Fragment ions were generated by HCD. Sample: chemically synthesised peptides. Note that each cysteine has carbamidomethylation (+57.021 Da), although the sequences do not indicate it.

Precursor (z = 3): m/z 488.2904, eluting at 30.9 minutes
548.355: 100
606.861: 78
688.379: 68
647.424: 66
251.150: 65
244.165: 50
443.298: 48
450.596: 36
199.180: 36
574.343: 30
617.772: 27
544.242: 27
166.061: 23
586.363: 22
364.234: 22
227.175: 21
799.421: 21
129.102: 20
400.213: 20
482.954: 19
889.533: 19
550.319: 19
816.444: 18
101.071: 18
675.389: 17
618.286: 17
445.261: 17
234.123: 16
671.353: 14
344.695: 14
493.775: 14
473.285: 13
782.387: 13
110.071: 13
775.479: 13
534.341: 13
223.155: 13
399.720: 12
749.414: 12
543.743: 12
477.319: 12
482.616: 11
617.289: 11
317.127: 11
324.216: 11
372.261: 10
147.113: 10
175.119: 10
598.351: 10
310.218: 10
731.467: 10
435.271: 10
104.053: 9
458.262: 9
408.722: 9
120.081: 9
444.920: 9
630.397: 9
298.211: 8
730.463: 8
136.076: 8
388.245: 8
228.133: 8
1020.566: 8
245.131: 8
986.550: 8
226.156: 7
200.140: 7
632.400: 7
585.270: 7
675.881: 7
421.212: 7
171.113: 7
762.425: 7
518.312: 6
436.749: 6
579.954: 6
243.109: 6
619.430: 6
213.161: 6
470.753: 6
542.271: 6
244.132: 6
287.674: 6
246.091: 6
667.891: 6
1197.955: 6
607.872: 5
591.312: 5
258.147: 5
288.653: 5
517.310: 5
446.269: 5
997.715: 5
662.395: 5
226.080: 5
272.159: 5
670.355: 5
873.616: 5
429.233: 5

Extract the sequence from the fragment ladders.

The precursor m/z of 488.2904 at charge 3+ translates to a neutral mass of 1461.849 Da.

From a start of water plus a proton (19.018), the y ions read from the C-terminal end:
y1 147.113: +128.095 = K
y2 244.165: +97.052 = P
y3 372.261: +128.096 = K
y4 443.298: +71.037 = A
y5 574.343: +131.045 = M
y6 688.379: +114.036 = N
y7 816.444: +128.065 = Q
y9 986.550: +170.106 = a gap that could be A + V, or G + L/I
Gap from the last y ion to MH+: 476.31 = residues left unassigned

b ions in order from the N-terminus, measured from a proton (1.007):
b2 251.150: +250.143 = a gap that could be H + L/I
b3 364.234: +113.084 = L/I
b4 477.319: +113.085 = L/I
b5 548.355: +71.036 = A
b6 647.424: +99.069 = V
b7 775.479: +128.055 = Q
b8 889.533: +114.054 = N
b9 1020.566: +131.033 = M

Sequence with mass gaps: [250.143]LLAVQNMAKPK. L = Leu or Ile.

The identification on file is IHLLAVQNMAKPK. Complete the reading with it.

- IH: calculated 250.143, observed 250.143
Its calculated mass is 1461.849 Da, and the precursor gives 1461.849.

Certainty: 99%
Peak labels: b5 = 548.355, y11++ = 606.861, y6 = 688.379, b6 = 647.424, b2 = 251.150, y2 = 244.165, y4 = 443.298, y12+++ = 450.596, int LL-CO = 199.180, y5 = 574.343, b3 = 364.234, int LL = 227.175, y7-NH3 = 799.421, y1-H2O = 129.102, y7-NH3++ = 400.213, prec-NH3+++ isotope = 482.954, b8 = 889.533, y10++ = 550.319, y7 = 816.444, imm. Q = 101.071, y12++ = 675.389, b8++ = 445.261, y6-NH3 = 671.353, y6++ = 344.695, y9++ = 493.775, imm. H = 110.071, b7 = 775.479, a2 = 223.155, b4 = 477.319, prec-NH3+++ = 482.616, int NMA = 317.127, b6++ = 324.216, y3 = 372.261, y1 = 147.113, y11-NH3++ = 598.351, int HLLA = 435.271, imm. M = 104.053, y8++ = 458.262, y7++ = 408.722, int LLA = 298.211, b7++ = 388.245, int VQ = 228.133, b9 = 1020.566, y9 = 986.550, y2-H2O = 226.156, int AK = 200.140, int AV = 171.113, b8-NH3++ = 436.749, int QN = 243.109, a6 = 619.430, y5++ = 287.674, int NM = 246.091